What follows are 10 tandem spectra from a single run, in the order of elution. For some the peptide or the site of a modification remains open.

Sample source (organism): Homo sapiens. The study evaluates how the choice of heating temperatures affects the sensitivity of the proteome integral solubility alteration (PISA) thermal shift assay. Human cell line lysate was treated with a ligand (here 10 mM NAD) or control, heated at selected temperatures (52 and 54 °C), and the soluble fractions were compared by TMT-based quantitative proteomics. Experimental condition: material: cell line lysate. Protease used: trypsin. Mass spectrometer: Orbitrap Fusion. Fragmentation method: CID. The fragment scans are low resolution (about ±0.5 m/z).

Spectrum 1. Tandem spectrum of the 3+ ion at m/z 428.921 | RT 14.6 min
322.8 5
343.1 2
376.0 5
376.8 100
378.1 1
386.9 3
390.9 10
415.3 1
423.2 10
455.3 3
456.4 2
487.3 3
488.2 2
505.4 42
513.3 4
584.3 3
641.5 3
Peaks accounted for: y3 (376.0); y4 (505.4); y7 2+ (386.9); b3 (513.3); b4 (584.3); b6 2+ (390.9); b7 2+ (455.3); y4-H2O (487.3); precursor-H2O 3+ (423.2)
Top hit: [TMT6plex]-ILGAT[Dehydrated]IENSR, 0.40
Precursor neutral mass: 1283.741 Da

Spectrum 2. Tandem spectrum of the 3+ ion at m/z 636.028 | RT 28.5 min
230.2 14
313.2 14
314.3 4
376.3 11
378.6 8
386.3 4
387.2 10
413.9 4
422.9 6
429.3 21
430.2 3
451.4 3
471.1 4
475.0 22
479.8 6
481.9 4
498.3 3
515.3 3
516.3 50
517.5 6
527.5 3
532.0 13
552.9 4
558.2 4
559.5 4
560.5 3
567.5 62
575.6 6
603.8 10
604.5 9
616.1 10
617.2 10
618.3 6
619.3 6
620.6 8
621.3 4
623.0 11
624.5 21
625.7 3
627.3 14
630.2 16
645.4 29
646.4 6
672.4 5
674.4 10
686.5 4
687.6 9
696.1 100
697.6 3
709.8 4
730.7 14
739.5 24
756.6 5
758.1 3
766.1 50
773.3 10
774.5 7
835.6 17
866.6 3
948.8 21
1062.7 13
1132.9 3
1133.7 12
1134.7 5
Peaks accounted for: y1 (376.3); y3 (516.3); y4 (645.4); y5 2+ (387.2); y6 2+ (422.9); y7 2+ (479.8); b4 (672.4); b5 (835.6); b6 (948.8); b6 2+ (475.0); b7 (1062.7); b7 2+ (532.0); b8 (1133.7); b8 2+ (567.5); b10 2+ (696.1); b11 2+ (730.7); b12 2+ (766.1); y2-H2O (429.3); precursor-H2O 3+ (630.2); y2-H2O isotope (430.2); y3 isotope (517.5); y4 isotope (646.4); b8 isotope (1134.7)
Top hit: [TMT6plex]-VITEYLNAQES[Dehydrated]AK[TMT6plex], 0.70
Precursor neutral mass: 1905.062 Da

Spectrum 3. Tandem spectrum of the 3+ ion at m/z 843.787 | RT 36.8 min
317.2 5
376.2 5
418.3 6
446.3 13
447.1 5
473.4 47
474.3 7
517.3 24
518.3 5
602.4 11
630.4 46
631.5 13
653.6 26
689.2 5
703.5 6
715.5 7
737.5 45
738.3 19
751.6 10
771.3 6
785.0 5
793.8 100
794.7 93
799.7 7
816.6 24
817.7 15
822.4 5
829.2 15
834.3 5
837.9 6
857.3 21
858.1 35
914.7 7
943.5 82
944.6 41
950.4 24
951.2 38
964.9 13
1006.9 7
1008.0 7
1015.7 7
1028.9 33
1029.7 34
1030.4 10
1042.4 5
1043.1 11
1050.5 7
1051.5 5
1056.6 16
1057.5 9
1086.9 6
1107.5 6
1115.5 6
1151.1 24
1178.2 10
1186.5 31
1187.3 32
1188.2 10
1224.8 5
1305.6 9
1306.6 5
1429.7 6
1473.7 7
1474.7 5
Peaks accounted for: y1 (376.2); y2 (473.4); y3 (602.4); y4 (703.5); y5 (816.6); y7 (1050.5); y10 (1305.6); y10 2+ (653.6); y12 (1473.7); y12 2+ (737.5); y13 2+ (793.8); y16 2+ (950.4); y17 2+ (1006.9); b1 (317.2); b2 (446.3); b3 (517.3); b4 (630.4); b7 (943.5); b8 (1056.6); b10 (1224.8); b15 2+ (857.3); b17 2+ (964.9); b18 2+ (1028.9); y13-H2O 2+ (785.0); a2 (418.3); precursor-H2O 3+ (837.9); y2 isotope (474.3); b3 isotope (518.3); b4 isotope (631.5); y5 isotope (817.7); b7 isotope (944.6); y7 isotope (1051.5); b8 isotope (1057.5); y10 isotope (1306.6); y12 isotope (1474.7)
Top hit: [TMT6plex]-SEALPTDLPAPSAPDLTEPK[TMT6plex], carrying a sodium ion in place of a proton (+21.982 Da) at an undetermined site, 0.90
Precursor neutral mass: 2528.339 Da

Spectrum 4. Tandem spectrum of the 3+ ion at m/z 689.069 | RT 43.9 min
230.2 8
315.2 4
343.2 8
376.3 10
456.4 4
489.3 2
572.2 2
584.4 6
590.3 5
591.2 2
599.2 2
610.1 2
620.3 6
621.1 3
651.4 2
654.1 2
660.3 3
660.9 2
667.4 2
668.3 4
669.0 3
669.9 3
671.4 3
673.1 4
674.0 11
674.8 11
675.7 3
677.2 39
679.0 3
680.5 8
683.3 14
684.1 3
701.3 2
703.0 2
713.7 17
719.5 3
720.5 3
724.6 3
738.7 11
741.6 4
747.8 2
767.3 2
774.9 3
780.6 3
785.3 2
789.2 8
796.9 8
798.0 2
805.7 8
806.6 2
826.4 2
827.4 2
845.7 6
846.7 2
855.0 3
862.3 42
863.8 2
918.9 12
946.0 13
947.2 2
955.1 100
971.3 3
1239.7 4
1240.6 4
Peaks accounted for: -
Top hit: unassigned
Precursor neutral mass: 2064.185 Da

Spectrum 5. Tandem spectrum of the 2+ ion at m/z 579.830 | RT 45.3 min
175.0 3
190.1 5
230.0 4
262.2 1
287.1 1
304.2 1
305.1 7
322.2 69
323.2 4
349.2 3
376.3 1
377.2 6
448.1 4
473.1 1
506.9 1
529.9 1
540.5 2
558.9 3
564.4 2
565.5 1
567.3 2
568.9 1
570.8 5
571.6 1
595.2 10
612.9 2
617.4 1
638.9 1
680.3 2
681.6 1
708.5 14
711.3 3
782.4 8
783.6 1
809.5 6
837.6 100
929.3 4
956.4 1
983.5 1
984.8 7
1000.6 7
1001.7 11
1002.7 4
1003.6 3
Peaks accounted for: y1 (175.0); y2 (322.2); y4 (564.4); y5 (711.3); y6 (782.4); b1 (377.2); b2 (448.1); b3 (595.2); b4 (708.5); b5 (837.6); b6 (984.8); y2-NH3 (305.1); a1 (349.2); a5 (809.5); precursor-H2O 2+ (570.8); y4 isotope (565.5); y6 isotope (783.6)
Top hit: [TMT6plex]-FAFLEFR, 0.99
Formula: C55[13C]4H84N11[15N]O12
Theoretical neutral mass: 1157.6436 Da
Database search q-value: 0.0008
Precursor neutral mass: 1157.645 Da
Stretches of unproven order: none

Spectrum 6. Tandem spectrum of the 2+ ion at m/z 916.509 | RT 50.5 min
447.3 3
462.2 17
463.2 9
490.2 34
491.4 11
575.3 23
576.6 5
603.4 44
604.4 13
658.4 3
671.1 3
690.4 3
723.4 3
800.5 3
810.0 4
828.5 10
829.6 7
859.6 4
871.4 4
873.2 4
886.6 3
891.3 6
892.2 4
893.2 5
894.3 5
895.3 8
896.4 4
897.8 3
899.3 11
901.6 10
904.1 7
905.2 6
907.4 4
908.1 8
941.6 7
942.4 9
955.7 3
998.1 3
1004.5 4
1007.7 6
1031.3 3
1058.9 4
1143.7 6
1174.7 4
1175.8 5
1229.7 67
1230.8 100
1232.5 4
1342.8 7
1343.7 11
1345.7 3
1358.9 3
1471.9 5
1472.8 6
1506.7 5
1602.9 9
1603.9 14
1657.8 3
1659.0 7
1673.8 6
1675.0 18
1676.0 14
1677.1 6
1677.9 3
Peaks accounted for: y8 (1004.5); y10 (1229.7); y11 (1342.8); b2 (490.2); b3 (603.4); b5 (828.5); b6 (941.6); b10 (1358.9); b11 (1471.9); a2 (462.2); a3 (575.3); a5 (800.5); b2 isotope (491.4); b3 isotope (604.4)
Top hit: [TMT6plex]-PYLPQIC[Carbamidomethyl]GTVLWR, 0.99
Formula: C83[13C]4H135N20[15N]O20S
Theoretical neutral mass: 1831.0018 Da
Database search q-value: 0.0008
Precursor neutral mass: 1831.003 Da
Stretches of unproven order: P1-Y2, P4-Q5, C7-V10, W12-R13

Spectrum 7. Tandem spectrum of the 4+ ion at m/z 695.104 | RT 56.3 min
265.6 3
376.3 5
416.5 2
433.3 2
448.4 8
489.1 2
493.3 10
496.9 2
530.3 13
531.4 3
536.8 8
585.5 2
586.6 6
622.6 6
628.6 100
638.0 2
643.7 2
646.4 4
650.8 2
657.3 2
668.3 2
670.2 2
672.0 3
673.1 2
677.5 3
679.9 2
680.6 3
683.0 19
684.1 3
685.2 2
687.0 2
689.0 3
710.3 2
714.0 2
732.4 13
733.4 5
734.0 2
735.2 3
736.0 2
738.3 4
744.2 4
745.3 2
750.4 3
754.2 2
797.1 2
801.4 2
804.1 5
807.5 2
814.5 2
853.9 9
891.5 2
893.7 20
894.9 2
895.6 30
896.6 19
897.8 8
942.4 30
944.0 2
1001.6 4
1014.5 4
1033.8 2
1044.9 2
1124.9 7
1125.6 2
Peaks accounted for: y1 (376.3); y2 (433.3); y3 (530.3); y7 2+ (493.3); y13 2+ (801.4); y15 2+ (893.7); y16 2+ (942.4); b3 (585.5); b4 (732.4); b5 (895.6); b12 2+ (804.1); b13 2+ (853.9); y3 isotope (531.4); b4 isotope (733.4); b5 isotope (896.6)
Top hit: [TMT6plex]-ELLFYPPSMEAVVSGESC[Carbamidomethyl]PGK[TMT6plex] with a sodium ion in place of a proton (+21.982 Da); the site is not settled, 0.90
Precursor neutral mass: 2776.387 Da

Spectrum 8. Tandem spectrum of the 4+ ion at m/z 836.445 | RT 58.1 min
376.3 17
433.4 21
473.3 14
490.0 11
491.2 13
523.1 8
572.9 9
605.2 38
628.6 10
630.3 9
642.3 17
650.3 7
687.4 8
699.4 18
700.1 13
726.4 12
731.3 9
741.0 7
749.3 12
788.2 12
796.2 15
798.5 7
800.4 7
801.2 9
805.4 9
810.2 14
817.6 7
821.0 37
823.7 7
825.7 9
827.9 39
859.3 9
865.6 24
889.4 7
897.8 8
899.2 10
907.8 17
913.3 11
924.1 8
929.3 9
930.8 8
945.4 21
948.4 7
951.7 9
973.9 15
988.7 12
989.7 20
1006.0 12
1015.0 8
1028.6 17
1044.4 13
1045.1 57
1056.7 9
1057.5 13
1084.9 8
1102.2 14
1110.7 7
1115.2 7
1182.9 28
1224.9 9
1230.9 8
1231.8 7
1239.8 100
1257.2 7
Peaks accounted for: y1 (376.3); y2 (491.2); y3 (605.2); y5 (865.6); y5 2+ (433.4); y17 2+ (1115.2); b13 2+ (699.4); b14 2+ (749.3); b15 2+ (805.4); b17 2+ (930.8); b19 2+ (1044.4); b20 2+ (1102.2); y2-H2O (473.3)
Top hit: [TMT6plex]-AGGLGINLTSANVVILHDIDC[Carbamidomethyl]NPYNDK[TMT6plex] as its M+1 isotope, 0.20; else [TMT6plex]-AGGLGIN[Deamidated]LTSANVVILHDIDC[Carbamidomethyl]NPYNDK[TMT6plex], 0.20; else [TMT6plex]-AGGLGINLTSAN[Deamidated]VVILHDIDC[Carbamidomethyl]NPYNDK[TMT6plex], 0.15; else [TMT6plex]-AGGLGINLTSANVVILHDIDC[Carbamidomethyl]N[Deamidated]PYNDK[TMT6plex], 0.05
Precursor neutral mass: 3341.751 Da (M+1 peak)

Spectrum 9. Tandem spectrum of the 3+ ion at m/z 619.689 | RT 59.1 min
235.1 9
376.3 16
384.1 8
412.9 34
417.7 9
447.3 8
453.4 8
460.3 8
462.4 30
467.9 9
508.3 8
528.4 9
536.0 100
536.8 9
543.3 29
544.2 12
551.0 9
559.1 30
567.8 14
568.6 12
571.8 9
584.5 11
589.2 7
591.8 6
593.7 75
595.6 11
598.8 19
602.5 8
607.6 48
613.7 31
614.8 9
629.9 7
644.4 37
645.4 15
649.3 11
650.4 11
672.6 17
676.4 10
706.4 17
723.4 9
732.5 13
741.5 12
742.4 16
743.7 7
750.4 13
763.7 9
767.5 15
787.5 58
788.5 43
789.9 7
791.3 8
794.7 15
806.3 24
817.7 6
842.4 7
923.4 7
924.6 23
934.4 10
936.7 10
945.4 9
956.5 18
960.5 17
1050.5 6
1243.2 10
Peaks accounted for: y5 (543.3); y6 (644.4); y7 (741.5); y8 2+ (412.9); y9 (923.4); y9 2+ (462.4); y10 2+ (536.0); y11 2+ (593.7); b2 (460.3); b4 (672.6); b5 (787.5); b6 (934.4); b9 2+ (607.6); b11 2+ (706.4); b14 2+ (842.4); y11-H2O 2+ (584.5); b7-H2O 2+ (508.3); b8 2+ or b3 (559.1); precursor-H2O 3+ (613.7); y5 isotope (544.2); y6 isotope (645.4)
Top hit: [TMT6plex]-VMVLDFVT[Dehydrated]PTPLGTR, 0.75; else [TMT6plex]-VMVLDFVTPT[Dehydrated]PLGTR, 0.05
Precursor neutral mass: 1856.045 Da

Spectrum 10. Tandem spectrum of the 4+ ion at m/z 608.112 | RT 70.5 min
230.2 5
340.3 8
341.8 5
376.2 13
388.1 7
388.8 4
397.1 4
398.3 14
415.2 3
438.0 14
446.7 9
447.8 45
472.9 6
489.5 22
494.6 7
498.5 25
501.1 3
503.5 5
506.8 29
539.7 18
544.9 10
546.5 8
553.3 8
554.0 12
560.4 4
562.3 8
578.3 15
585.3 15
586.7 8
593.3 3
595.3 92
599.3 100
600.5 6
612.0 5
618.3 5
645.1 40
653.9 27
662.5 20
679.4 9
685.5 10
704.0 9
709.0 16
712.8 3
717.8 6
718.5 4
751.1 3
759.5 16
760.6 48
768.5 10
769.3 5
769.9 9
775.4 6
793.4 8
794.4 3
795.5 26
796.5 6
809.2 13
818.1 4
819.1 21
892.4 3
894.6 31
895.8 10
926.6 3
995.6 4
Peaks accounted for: y1 (376.2); y3 (578.3); y4 (679.4); y4 2+ (340.3); y5 (793.4); y6 (892.4); y6 2+ (446.7); y8 2+ (554.0); y10 2+ (653.9); y11 2+ (717.8); y12 2+ (768.5); y13 2+ (818.1); b3 (585.3); b5 (795.5); b5 2+ (398.3); b6 (894.6); b6 2+ (447.8); b7 (995.6); b7 2+ (498.5); b9 2+ (612.0); b10 2+ (662.5); b12 2+ (769.9); b13 2+ (819.1); b15 2+ (926.6); y5-H2O (775.4); y9-H2O 2+ (595.3); y11-H2O 2+ (709.0); y12-H2O 2+ (759.5); b11-H2O 2+ (704.0); b12-H2O 2+ (760.6); y5 isotope (794.4); b5 isotope (796.5)
Top hit: [TMT6plex]-LLEPLVTQVTTLVNTN[Deamidated]SK[TMT6plex], 0.95
Formula: C103[13C]8H191N23[15N]2O34
Theoretical neutral mass: 2428.4194 Da
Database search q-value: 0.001
Precursor neutral mass: 2428.419 Da
Stretches of unproven order: L1-E3, P4-L5, T11-L12, N16-S17